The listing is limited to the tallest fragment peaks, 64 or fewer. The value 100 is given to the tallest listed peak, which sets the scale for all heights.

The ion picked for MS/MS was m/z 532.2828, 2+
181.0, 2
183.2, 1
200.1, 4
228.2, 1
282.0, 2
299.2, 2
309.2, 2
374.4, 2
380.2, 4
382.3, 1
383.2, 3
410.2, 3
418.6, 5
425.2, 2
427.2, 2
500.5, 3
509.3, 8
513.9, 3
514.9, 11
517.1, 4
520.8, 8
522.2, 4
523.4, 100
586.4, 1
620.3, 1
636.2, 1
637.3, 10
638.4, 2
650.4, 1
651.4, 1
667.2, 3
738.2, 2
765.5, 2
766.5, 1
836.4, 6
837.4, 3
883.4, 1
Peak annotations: 309.2 y2 +QR(+6.02), 380.2 y3 +A, 509.3 y4 +E, 637.3 y5 +Q, 765.5 y6 +Q, 383.2 y6 2+, 836.4 y7 +A, 427.2 b4, 374.4 y6-H2O 2+, 410.2 b4-NH3, 667.2 b6-NH3, 200.1 a2, 523.4 precursor-H2O 2+, 638.4 y5 iso1, 766.5 y6 iso1, 837.4 y7 iso1
Peptide: QVAQQEAQR(+6.02) (0.99)
PTMs: a heavy SILAC label on R9
Calculated mass: 1062.5513 Da
Precursor error: -0.3 ppm
Explained intensity: 73%
Bond coverage: 6 of 8
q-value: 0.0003
Stretches of unproven order: Q1-V2, Q8-R9

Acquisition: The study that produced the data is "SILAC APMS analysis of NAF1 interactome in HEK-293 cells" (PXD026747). Organism(s): Homo sapiens. Recorded for this sample: strain: Flp-In T-REx 293; material: cells; time: 3 h induction. Proteolysis: trypsin. The instrument was LTQ Orbitrap Elite. The fragment scans are low resolution (about ±0.5 m/z).